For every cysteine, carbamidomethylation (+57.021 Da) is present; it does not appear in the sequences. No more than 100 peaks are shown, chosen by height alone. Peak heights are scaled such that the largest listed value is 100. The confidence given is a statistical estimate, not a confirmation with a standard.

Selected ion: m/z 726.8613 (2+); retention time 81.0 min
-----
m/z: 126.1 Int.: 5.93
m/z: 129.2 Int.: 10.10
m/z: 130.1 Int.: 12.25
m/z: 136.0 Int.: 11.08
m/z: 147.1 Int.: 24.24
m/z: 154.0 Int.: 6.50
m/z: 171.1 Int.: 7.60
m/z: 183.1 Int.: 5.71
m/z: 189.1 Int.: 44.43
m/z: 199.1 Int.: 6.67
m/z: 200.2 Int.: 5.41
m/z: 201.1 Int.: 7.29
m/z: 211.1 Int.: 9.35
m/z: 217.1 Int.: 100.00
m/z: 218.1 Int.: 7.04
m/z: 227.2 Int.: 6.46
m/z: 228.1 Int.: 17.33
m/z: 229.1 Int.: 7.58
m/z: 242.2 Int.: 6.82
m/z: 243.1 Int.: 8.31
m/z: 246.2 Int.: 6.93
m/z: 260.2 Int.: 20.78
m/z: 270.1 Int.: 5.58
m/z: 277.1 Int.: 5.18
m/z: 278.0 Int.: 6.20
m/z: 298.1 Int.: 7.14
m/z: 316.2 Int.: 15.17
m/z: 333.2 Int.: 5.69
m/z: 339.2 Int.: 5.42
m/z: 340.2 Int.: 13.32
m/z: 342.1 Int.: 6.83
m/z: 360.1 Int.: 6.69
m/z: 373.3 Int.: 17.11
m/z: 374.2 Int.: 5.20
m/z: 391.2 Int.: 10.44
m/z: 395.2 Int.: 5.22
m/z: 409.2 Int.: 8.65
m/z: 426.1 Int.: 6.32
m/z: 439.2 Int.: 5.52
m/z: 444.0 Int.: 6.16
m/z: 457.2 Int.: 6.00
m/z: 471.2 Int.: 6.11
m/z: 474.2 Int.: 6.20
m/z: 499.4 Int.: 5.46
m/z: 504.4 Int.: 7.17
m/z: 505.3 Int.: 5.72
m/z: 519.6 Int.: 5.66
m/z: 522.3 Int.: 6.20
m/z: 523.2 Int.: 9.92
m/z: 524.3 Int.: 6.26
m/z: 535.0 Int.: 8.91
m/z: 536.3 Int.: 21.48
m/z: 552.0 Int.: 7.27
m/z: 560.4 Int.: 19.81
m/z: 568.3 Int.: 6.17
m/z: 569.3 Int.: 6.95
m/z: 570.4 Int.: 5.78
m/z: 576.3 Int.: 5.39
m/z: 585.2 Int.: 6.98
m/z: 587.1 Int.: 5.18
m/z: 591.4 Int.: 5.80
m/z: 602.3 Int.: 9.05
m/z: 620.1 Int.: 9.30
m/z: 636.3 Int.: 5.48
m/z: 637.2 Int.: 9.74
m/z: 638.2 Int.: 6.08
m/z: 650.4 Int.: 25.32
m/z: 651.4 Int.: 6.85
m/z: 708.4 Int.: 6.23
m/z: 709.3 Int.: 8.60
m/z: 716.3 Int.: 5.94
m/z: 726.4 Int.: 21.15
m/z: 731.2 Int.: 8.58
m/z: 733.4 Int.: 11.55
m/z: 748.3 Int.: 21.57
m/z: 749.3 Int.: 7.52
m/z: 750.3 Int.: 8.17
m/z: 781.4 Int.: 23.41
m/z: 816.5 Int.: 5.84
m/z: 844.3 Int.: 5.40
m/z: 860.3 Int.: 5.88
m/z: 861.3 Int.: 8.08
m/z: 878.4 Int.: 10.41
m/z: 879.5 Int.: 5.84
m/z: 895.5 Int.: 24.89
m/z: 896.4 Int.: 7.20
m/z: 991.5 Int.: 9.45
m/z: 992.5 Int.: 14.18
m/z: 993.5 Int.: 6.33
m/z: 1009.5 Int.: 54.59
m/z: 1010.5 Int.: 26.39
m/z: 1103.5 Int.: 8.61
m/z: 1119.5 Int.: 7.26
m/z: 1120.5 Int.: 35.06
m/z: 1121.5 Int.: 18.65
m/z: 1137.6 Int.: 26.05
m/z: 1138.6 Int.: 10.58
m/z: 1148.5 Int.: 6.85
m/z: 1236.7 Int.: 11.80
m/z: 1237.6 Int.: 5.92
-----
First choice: SEVQNNMNYLLK
Confidence: secure, 99%
Lower-ranked matches: nothing close
Theoretical neutral mass: 1451.7079 Da
Precursor mass error: +0.1 ppm
Share of listed intensity explained: 58%
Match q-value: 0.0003
Protein match: Serine aminopeptidase S33 domain-containing protein (A0A3Q7EMS3)
Precursor neutral mass: 1451.708 Da
Order taken from the database: S1-E2
Annotated peaks:
129.2: y1-H2O
130.1: y1-NH3
136.0: Imm-Y
147.1: y1
189.1: a2
199.1: b2-H2O
217.1: b2
242.2: y2-H2O
243.1: y2-NH3
260.2: y2
298.1: b3-H2O
316.2: b3
373.3: y3
374.2: y3 iso1
391.2: y6++
426.1: b4-H2O
536.3: y4
569.3: y9++
650.4: y5
651.4: y5 iso1
781.4: y6
878.4: y7-NH3
879.5: y7-NH3 iso1
895.5: y7
896.4: y7 iso1
991.5: y8-H2O
992.5: y8-NH3
993.5: y8-NH3 iso1
1009.5: y8
1010.5: y8 iso1
1119.5: y9-H2O
1120.5: y9-NH3
1121.5: y9-NH3 iso1
1137.6: y9
1138.6: y9 iso1
1236.7: y10
1237.6: y10 iso1

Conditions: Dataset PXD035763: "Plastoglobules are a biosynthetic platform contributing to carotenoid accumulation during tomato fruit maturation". The sample was obtained from Solanum lycopersicum. Recorded for this sample: strain: Micro-Tom; material: fruit plastoglobules. The digesting enzyme was trypsin. Spectra from Orbitrap Exploris 480. Fragment masses are of low resolution, good to about 0.5 m/z.